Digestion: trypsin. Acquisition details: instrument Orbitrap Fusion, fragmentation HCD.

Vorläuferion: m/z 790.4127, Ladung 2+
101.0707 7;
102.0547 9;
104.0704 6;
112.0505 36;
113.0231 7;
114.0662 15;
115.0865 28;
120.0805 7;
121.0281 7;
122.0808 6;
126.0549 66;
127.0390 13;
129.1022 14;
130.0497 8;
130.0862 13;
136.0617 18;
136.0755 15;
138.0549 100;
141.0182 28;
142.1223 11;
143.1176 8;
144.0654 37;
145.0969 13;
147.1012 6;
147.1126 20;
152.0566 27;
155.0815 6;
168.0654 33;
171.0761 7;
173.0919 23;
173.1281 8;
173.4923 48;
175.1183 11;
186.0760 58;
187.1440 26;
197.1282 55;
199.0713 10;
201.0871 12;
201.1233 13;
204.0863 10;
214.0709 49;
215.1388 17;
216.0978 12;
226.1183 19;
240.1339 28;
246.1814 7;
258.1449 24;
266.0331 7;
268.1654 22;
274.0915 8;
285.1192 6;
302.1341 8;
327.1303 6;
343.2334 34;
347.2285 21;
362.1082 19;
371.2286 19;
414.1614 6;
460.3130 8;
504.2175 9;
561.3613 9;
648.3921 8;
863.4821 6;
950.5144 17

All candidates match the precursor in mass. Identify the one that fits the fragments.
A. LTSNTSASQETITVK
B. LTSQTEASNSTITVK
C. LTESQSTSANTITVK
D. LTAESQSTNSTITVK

LTAESQSTNSTITVK, choice D. Number of matched b and y ions: 6 for A, 7 for B, 6 for C and 9 for D.

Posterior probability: 0.99
What each peak is: 101.0707 [immonium Q], 102.0547 [immonium E], 129.1022 [y1-18], 130.0862 [y1-17], 147.1126 [y1], 187.1440 [a2], 197.1282 [b2-18], 215.1388 [b2], 246.1814 [y2], 268.1654 [b3-18], 347.2285 [y3], 460.3130 [y4], 561.3613 [y5], 648.3921 [y6], 863.4821 [y8], 950.5144 [y9]